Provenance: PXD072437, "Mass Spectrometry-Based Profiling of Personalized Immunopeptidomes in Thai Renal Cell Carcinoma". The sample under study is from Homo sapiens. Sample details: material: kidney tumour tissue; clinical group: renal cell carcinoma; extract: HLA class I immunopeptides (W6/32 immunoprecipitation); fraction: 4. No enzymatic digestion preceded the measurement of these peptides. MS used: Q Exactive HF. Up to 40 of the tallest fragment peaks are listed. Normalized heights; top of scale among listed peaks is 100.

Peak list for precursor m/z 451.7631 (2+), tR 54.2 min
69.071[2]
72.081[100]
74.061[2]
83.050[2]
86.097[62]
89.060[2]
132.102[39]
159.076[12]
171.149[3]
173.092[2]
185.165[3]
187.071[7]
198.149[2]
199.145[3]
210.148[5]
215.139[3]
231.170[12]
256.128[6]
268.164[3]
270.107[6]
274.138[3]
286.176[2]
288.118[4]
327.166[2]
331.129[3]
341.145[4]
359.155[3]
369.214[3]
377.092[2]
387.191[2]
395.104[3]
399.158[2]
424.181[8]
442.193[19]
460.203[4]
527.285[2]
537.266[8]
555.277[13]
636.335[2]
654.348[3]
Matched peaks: 132.10 (y1 +I); 231.17 (y2 +V); 187.07 (b2 +DA); 288.12 (b3 +T); 359.16 (b4 +A); 460.20 (b5 +T); 270.11 (b3-H2O); 341.15 (b4-H2O); 442.19 (b5-H2O); 555.28 (b6-H2O); 654.35 (b7-H2O); 159.08 (a2); 171.15 (internal VV-CO); 173.09 (internal AT); 199.15 (internal VV); 215.14 (internal TI); 256.13 (internal TAT-H2O); 268.16 (internal ATI-H2O); 274.14 (internal TAT); 286.18 (internal ATI); 72.08 (immonium V); 74.06 (immonium T); 86.10 (immonium L/I)
Peptide call: DATATIVVI
Match confidence: 0.99
Modified residues: none | Precursor mass error: -0.4 ppm | Share of listed intensity explained: 85% | Backbone bonds with an ion: 6 of 8 | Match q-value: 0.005 | Observed mass: 901.512 Da | Stretches of unproven order: D1-A2, I6-V7